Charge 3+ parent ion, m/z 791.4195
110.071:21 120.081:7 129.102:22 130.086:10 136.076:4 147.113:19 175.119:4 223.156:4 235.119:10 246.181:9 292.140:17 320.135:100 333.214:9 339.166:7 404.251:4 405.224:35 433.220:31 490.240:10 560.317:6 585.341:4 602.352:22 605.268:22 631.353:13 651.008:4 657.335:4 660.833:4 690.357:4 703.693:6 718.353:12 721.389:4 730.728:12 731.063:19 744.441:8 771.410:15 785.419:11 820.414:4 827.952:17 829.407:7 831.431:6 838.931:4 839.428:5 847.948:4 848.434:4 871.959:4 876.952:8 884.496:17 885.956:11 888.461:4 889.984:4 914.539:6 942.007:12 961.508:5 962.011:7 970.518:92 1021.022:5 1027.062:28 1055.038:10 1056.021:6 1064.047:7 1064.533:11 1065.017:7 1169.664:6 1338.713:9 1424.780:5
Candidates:
1. (-17.03)-QAHIGDIITCHIRESIPTASVK, 99%
Elemental formula: C103H170N30O32S; Calculated mass: 2371.2318 Da; Mass error: +2.0 ppm; Explained intensity: 77%; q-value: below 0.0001; Protein match: Large ribosomal subunit protein uL14 (rplN, B2UMS9); Residues: 31-52; Protein's organism: Akkermansia muciniphila; Measured neutral mass: 2371.237 Da; Order not fixed by the main ion series: Q1-A2, T9-S15, P17-T18
Assignments:
110.071  immonium H
129.102  y1-H2O
130.086  y1-NH3
147.113  y1
246.181  y2
292.140  a3
320.135  b3
333.214  y3
404.251  y4
405.224  a4
433.220  b4
490.240  b5
602.352  y6
605.268  b6
690.357  a7
718.353  b7
730.728  y20 3+
731.063  y20 3+ isotope
771.410  y14 2+
785.419  parent-H2O 3+
827.952  y15 2+
829.407  b15 2+
831.431  b8
876.952  b16-H2O 2+
884.496  y16 2+
885.956  b16 2+
942.007  y17 2+
961.508  y18-H2O 2+
962.011  y18-NH3 2+
970.518  y18 2+
1027.062  y19 2+
1055.038  b20-H2O 2+

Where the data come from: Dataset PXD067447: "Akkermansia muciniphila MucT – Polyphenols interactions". Sample: Akkermansia muciniphila ATCC BAA-835. The sample: strain: MucT (ATCC BAA-835); material: cells; medium: basal medium; treatment: vehicle control; time: 12 h. Digested with trypsin. Instrument and fragmentation method: Orbitrap Exploris 480, HCD.